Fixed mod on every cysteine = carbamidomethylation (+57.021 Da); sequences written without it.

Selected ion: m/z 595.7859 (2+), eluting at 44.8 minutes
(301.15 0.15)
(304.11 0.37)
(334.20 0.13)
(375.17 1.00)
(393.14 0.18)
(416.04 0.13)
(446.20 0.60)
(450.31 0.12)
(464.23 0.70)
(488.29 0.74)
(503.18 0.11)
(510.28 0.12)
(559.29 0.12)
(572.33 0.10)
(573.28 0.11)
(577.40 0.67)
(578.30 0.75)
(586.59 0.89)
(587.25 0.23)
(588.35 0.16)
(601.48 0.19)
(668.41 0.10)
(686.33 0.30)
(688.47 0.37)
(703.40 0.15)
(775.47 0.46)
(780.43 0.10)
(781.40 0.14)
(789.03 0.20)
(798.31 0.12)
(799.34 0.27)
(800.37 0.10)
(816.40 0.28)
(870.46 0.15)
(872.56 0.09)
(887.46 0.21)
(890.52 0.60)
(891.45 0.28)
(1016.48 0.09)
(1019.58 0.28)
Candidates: {"GNEDSSLLAER": "99%"}
Modified residues: none
Molecular formula: C47H79N15O21
Monoisotopic mass: 1189.5575 Da
Precursor error: -0.2 ppm
Matched intensity: 69%
Bonds covered: 9 of 10
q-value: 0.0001
Protein match: Probable enoyl-CoA hydratase (fadB, P94549)
Order taken from the database: G1-N2
Marked peaks: 375.17 = y(3); 586.59 = precursor-H2O++; 488.29 = y(4); 446.20 = y(8)++; 890.52 = y(8); 775.47 = y(7); 304.11 = y(2); 688.47 = y(6); 686.33 = b(7)-NH3; 1019.58 = y(9); 816.40 = b(8); 891.45 = y(8) M+1; 799.34 = b(8)-NH3; 887.46 = b(9); 601.48 = y(5); 870.46 = b(9)-NH3; 703.40 = b(7); 301.15 = b(3); 416.04 = b(4); 510.28 = y(9)++; 798.31 = b(8)-H2O; 503.18 = b(5); 573.28 = b(6)-NH3; 800.37 = b(8)-NH3 M+1; 572.33 = b(6)-H2O; 1016.48 = b(10)

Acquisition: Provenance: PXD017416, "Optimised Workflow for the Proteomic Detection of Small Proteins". Sample source (organism): Bacillus subtilis subsp. subtilis str. 168. Sample conditions: strain: 168 trp+; material: cells; extract: trypsin digest; method: LTQ Orbitrap Elite, CID. The proteins underwent trypsin digestion. MS/MS fragmentation: CID. Expect fragment mass errors of up to 0.5 m/z.